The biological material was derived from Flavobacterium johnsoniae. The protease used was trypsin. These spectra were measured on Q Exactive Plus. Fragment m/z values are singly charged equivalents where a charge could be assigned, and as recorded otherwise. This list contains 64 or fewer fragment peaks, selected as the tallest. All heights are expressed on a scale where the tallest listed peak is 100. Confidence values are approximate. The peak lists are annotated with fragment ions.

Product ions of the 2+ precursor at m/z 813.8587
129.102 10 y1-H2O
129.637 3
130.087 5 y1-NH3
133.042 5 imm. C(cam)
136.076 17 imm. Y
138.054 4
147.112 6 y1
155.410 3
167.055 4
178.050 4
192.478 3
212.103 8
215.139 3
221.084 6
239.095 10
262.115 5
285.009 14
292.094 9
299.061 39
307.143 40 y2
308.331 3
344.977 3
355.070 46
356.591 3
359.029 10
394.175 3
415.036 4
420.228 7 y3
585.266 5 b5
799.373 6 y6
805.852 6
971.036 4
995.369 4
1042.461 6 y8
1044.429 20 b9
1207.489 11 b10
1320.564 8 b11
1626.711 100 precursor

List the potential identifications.
PPNFENESEYLC(cam)K
Confidence: firm, 99%

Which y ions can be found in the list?
y1, y2, y3, y6 and y8.